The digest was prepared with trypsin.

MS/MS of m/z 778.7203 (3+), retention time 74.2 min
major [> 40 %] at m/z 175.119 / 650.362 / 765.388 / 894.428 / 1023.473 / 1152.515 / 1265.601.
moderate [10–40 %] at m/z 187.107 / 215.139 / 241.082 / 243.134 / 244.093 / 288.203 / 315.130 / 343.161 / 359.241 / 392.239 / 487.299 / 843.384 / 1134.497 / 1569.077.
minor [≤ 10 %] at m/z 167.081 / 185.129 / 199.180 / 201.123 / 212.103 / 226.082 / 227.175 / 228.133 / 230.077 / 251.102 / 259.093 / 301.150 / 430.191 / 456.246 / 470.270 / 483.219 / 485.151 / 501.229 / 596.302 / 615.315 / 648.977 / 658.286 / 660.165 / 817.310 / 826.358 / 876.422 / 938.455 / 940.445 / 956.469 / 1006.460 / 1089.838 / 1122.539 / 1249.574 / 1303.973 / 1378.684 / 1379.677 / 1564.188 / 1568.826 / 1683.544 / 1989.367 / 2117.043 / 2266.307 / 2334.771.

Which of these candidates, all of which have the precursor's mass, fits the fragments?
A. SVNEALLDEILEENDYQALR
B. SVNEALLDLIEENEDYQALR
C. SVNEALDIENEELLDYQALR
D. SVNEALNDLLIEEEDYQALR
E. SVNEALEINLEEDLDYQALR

Select D (SVNEALNDLLIEEEDYQALR). For the b and y ions, the match counts are 10 for A, 11 for B, 10 for C, 17 for D and 11 for E.

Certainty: confident
Fragment matches: 175.119 [y1], 185.129 [int AL], 187.107 [b2], 199.180 [int LL-CO], 215.139 [int IE-CO], 226.082 [int NE-H2O], 227.175 [int LL], 228.133 [int LN], 230.077 [int ND], 241.082 [int EE-H2O], 243.134 [int IE], 244.093 [int NE], 259.093 [int EE], 288.203 [y2], 301.150 [b3], 315.130 [int NEA], 343.161 [int VNE], 359.241 [y3], 430.191 [b4], 456.246 [int LNDL], 470.270 [y4-NH3], 483.219 [b5-H2O], 487.299 [y4], 501.229 [b5], 596.302 [b6-H2O], 650.362 [y5], 765.388 [y6], 826.358 [b8-NH3], 843.384 [b8], 876.422 [y7-H2O], 894.428 [y7], 938.455 [b9-H2O], 956.469 [b9], 1023.473 [y8], 1134.497 [y9-H2O], 1152.515 [y9], 1265.601 [y10], 1378.684 [y11], 1379.677 [y11 M+1]